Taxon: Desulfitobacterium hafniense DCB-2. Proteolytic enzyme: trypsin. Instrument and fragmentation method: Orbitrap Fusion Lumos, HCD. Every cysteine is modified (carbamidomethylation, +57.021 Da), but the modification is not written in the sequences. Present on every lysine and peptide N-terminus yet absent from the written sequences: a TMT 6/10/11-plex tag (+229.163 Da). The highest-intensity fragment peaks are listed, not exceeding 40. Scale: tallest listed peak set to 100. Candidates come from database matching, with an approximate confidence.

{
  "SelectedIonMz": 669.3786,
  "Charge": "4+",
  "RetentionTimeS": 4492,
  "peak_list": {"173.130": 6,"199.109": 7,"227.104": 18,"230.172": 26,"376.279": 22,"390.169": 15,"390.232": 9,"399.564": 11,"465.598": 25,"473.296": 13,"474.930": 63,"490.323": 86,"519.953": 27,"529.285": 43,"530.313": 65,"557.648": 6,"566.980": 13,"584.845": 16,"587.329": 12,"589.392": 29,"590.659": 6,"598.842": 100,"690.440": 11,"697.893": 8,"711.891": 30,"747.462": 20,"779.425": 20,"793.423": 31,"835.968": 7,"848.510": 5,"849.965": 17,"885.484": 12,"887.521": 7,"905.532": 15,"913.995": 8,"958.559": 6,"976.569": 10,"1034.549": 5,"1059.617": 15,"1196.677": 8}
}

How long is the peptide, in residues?
The peptide is 18 residues long.

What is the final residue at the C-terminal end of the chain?
That is lysine (K).

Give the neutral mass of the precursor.
2673.485 Da = 4 × (m/z − 1.00728).

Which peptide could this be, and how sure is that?
EIDKDHPEYLAGTGTVNK
Probability: 0.99

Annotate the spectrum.
b(6)++ at 598.842, y(2) at 490.323, b(5)++ at 530.313, b(8)+++ at 474.930, b(9)+++ at 529.285, b(9)++ at 793.423, b(8)++ at 711.891, y(3) at 589.392, tag ion at 230.172, y(1) at 376.279, y(5) at 747.462, PE internal at 227.104, b(10)++ at 849.965, PEY internal at 390.169, b(5) at 1059.617, y(7) at 905.532, b(10)+++ at 566.980, y(2)-NH3 at 473.296, b(3) at 587.329, b(11)++ at 885.484, b(6)+++ at 399.564, y(4) at 690.440, y(8) at 976.569, b(12)++ at 913.995, b(6) at 1196.677, y(7)-H2O at 887.521, PE-CO internal at 199.109, y(8)-H2O at 958.559, b(11)+++ at 590.659, b(15)-H2O++ at 1034.549, y(6) at 848.510

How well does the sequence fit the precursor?
A theoretical m/z of 669.3718 puts the error at +10.1 ppm.

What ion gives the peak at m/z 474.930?
What appears at m/z 474.930 is b(8)+++, namely the first 8 residues (EIDKDHPE), charge 3+.

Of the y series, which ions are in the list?
y1, y2, y3, y4, y5, y6, y7 and y8.

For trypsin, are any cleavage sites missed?
The enzyme failed to cut after K4, giving a count of 1.